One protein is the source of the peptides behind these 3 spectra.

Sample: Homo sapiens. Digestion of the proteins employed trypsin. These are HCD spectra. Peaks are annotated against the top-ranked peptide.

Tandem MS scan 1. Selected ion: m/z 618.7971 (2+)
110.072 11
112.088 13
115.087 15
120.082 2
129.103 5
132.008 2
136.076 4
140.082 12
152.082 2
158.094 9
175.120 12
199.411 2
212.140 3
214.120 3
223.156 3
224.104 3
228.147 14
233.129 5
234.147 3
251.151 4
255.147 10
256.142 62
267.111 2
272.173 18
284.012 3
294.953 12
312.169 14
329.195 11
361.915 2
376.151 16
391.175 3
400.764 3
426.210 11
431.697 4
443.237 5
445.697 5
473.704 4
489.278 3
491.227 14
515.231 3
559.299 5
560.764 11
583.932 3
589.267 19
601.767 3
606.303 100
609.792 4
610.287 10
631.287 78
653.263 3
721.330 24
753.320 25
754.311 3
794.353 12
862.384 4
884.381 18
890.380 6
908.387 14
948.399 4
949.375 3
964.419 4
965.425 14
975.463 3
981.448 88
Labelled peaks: y1 = 175.120, y2 = 272.173, y3 = 329.195, y4 = 443.237, y5 = 606.303, y6 = 721.330, y8 = 981.448, y8 2+ = 491.227, b2 = 256.142, b5 = 631.287, b6 = 794.353, b7 = 908.387, b8 = 965.425, y1-NH3 = 158.094, y2-NH3 = 255.147, y3-NH3 = 312.169, y4-NH3 = 426.210, y8-NH3 = 964.419, y9-NH3 2+ = 560.764, b7-H2O = 890.380, b7-H2O 2+ = 445.697, a2 = 228.147, prec-H2O 2+ = 609.792, prec-NH3 2+ = 610.287, internal PYD = 376.151, internal PYDYN = 653.263, immonium R-NH3 = 112.088, immonium Y = 136.076
Likeliest peptide: [Acetyl]-GRPYDYNGPR, 0.99

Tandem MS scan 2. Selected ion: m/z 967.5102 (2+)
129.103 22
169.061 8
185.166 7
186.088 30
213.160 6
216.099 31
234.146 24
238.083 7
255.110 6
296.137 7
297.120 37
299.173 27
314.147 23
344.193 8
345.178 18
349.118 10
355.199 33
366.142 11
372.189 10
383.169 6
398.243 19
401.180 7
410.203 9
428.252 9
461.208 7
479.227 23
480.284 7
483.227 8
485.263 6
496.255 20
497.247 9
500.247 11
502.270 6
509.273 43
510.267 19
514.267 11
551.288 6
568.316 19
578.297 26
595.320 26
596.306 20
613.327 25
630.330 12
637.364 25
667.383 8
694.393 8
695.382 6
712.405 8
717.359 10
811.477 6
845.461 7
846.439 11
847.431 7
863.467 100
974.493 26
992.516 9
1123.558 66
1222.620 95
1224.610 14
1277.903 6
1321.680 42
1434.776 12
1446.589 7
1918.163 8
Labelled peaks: y2 = 234.146, y4 = 509.273, y5 = 637.364, y7 = 863.467, y8 = 992.516, y9 = 1123.558, y10 = 1222.620, y11 = 1321.680, y12 = 1434.776, b4 = 372.189, b5 = 500.247, b6 = 613.327, b7 = 712.405, b8 = 811.477, y1-H2O = 129.103, y3-H2O = 344.193, y3-NH3 = 345.178, y7-H2O = 845.461, y7-NH3 = 846.439, y8-H2O = 974.493, b5-NH3 = 483.227, b6-H2O = 595.320, b6-NH3 = 596.306, b7-H2O = 694.393, b7-NH3 = 695.382, internal LV-CO = 185.166, internal QG = 186.088, internal LV = 213.160, internal SQ = 216.099, internal GQL = 299.173, internal QGQ = 314.147, internal PEK = 355.199, internal GQLV = 398.243, internal SQGQ = 401.180, internal PEKF = 502.270, internal PEKFQ = 630.330, internal PEKFQS = 717.359
Likeliest peptide: VSQGQLVVMQ[Deamidated]PEKFQSK, 0.99

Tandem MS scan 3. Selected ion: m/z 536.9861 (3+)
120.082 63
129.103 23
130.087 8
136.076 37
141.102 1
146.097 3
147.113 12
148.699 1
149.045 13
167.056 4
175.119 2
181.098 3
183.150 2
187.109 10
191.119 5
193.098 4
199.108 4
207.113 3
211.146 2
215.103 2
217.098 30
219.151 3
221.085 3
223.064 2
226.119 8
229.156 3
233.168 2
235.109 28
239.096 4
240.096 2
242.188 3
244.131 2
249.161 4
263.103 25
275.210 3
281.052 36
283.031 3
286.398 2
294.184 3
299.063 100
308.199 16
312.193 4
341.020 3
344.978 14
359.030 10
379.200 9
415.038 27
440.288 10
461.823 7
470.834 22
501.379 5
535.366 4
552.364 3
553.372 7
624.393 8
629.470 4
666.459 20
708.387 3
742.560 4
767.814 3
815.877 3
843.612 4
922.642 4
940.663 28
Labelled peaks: y1 = 147.113, y2 = 275.210, y4 = 501.379, y5 = 629.470, y6 = 742.560, y7 = 843.612, y8 = 940.663, y8 2+ = 470.834, y9 2+ = 552.364, y11 2+ = 624.393, b2 = 263.103, y1-H2O = 129.103, y1-NH3 = 130.087, y8-H2O = 922.642, y8-H2O 2+ = 461.823, a2 = 235.109, internal VSG-H2O = 226.119, internal VSG = 244.131, internal PTI-H2O = 294.184, internal PTI = 312.193, internal PTIK = 440.288, internal PTIKI = 553.372, internal PTIKIL = 666.459, immonium F = 120.082, immonium Y = 136.076
Likeliest peptide: FDVSGYPTIKILKK, 0.99

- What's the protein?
  Protein disulfide-isomerase A4 (PDIA4, P13667).

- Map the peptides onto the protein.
  FDVSGYPTIKILKK (132-145), GRPYDYNGPR (261-270), VSQGQLVVMQPEKFQSK (350-366).

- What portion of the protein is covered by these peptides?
  Coverage = 41/645 residues = 6%.